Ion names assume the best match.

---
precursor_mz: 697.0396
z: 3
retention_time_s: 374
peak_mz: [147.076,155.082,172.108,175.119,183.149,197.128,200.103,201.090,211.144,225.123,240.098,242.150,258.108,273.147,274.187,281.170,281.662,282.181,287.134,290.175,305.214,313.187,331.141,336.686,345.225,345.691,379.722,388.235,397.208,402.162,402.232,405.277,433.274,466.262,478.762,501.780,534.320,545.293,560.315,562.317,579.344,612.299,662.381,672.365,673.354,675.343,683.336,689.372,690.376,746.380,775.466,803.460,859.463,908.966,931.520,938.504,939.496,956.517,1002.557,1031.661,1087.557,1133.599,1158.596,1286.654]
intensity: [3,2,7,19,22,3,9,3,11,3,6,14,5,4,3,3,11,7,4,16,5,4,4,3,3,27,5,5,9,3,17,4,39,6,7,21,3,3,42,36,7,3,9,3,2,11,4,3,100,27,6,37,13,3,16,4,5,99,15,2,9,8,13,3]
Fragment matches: 690.376 = b3 | 956.517 = y9 | 560.315 = y5 | 433.274 = b1 | 803.460 = b4 | 562.317 = b2 | 746.380 = y7 | 183.149 = PL-CO internal | 175.119 = y1 | 931.520 = b5 | 1002.557 = b6 | 242.150 = QI internal | 859.463 = y8 | 1158.596 = y11 | 211.144 = PL internal | 675.343 = y6 | 200.103 = QA internal | 662.381 = a3 | 397.208 = PLAD internal | 1087.557 = y10 | 1133.599 = b7 | 478.762 = y9 2+ | 282.181 = PLA internal | 172.108 = QA-CO internal | 775.466 = a4 | 240.098 = EQ-H2O internal | 939.496 = y9-NH3 | 258.108 = EQ internal | 305.214 = intact tag | 331.141 = QAM internal | 405.277 = a1 | 938.504 = y9-H2O | 313.187 = IQA internal | 287.134 = SQA internal | 1286.654 = y12 | 274.187 = y2 | 345.225 = y3 | 612.299 = PLADSQ internal | 672.365 = b3-H2O | 534.320 = a2 | 402.162 = ADSQ internal | 545.293 = b2-NH3 | 673.354 = b3-NH3
Matches: {"(tmtpro)-QEQIQAMPLADSQAVR": "confident, 99%"}
Monoisotopic mass: 2088.0958 Da; Error: +0.5 ppm; Explained intensity: 81%; Protein: Plectin (PLEC, Q15149); Residues: 1367-1382; Stretches of unproven order: S12-Q13

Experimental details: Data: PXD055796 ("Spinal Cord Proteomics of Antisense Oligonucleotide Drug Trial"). The sample is from Homo sapiens. Sample conditions: run type: fraction series; material: spinal cord tissue; extract: high-pH reversed-phase peptide fraction; fraction: 62. The proteins had been digested by trypsin. Data were collected with HCD fragmentation on Orbitrap Astral.